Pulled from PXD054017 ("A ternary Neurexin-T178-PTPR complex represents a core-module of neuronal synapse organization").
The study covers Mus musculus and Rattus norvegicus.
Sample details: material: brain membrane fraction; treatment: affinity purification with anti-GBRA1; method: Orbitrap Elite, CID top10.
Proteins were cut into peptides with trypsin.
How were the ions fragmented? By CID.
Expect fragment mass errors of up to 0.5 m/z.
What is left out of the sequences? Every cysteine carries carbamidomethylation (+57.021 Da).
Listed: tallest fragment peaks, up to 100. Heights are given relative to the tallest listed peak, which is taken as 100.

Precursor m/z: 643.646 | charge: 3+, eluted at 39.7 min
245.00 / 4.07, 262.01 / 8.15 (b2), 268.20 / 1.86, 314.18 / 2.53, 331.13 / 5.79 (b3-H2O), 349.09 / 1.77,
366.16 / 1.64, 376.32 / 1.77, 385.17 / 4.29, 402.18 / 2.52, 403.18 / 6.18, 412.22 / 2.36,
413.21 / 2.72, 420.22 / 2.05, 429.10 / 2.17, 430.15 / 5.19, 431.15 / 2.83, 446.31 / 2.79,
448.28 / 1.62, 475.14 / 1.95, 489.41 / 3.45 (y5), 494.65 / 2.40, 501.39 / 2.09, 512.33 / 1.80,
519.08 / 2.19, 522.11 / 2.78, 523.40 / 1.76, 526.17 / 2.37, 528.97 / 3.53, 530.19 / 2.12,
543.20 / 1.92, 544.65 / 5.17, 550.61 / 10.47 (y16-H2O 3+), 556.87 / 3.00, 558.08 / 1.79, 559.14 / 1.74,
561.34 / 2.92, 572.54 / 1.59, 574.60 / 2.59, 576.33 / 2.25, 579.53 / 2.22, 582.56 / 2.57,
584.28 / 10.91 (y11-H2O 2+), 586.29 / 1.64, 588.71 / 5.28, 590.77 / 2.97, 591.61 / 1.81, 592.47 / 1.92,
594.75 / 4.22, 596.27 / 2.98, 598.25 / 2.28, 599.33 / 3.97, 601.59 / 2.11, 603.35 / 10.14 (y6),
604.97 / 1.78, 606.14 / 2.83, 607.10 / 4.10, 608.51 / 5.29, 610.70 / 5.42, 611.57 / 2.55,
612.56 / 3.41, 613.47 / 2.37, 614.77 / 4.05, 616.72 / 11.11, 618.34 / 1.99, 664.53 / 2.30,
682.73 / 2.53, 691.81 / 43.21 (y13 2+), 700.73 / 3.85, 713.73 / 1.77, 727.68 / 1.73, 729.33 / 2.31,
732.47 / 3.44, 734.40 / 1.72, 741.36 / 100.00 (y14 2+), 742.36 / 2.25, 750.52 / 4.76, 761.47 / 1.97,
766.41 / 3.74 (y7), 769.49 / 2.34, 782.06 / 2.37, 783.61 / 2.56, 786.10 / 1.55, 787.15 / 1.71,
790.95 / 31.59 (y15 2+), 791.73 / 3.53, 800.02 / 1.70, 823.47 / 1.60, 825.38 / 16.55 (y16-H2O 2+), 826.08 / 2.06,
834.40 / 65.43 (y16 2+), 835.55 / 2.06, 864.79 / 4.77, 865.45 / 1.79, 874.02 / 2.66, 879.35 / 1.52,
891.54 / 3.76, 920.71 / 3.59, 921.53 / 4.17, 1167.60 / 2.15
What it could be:
#1 FNSVVT(-h2o)NPQGHYNPSTGK | likely, 75%